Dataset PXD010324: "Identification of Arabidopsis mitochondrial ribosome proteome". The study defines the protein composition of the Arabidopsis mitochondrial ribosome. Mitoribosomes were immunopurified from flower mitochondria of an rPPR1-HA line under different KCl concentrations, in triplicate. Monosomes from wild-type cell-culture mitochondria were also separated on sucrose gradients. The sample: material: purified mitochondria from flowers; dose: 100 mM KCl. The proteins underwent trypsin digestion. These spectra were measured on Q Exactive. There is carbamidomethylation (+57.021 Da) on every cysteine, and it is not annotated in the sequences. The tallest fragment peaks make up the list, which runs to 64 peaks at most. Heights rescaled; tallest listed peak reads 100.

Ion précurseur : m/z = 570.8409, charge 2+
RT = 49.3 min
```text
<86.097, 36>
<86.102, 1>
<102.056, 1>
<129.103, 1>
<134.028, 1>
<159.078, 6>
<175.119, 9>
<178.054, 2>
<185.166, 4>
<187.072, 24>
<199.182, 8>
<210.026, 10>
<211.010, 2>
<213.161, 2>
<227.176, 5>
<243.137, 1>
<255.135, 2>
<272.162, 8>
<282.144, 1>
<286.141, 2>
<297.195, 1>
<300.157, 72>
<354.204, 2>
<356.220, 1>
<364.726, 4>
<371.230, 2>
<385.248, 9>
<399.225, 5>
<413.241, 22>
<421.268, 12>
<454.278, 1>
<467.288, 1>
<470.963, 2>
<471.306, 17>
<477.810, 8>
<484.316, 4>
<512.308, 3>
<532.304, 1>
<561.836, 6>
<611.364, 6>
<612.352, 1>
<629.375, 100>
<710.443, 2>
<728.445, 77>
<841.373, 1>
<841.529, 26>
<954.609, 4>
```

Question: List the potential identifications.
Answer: GELLVGTPAKR [99%]

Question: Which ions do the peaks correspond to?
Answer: 86.097 (imm. L/I), 102.056 (imm. E), 159.078 (a2), 175.119 (y1), 185.166 (internal-LV-CO), 187.072 (b2), 199.182 (internal-LL-CO), 213.161 (internal-LV), 227.176 (internal-LL), 243.137 (internal-EL), 272.162 (a3), 282.144 (b3-H2O), 297.195 (internal-PAK), 300.157 (b3), 356.220 (internal-ELL), 364.726 (y7++), 371.230 (internal-LVGT), 385.248 (a4), 413.241 (b4), 421.268 (y8++), 454.278 (y4-NH3), 471.306 (y4), 477.810 (y9++), 484.316 (a5), 512.308 (b5), 561.836 (parent-H2O++), 611.364 (y6-H2O), 612.352 (y6-NH3), 629.375 (y6), 728.445 (y7), 841.529 (y8), 954.609 (y9)

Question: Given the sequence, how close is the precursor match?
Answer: theoretical_mz=570.8404; error=+0.9 ppm.

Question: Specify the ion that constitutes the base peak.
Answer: At m/z 629.375 the ion is y6, which denotes the last 6 residues (GTPAKR), charge 1+.

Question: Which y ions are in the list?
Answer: y1, y4, y6, y7, y8 and y9.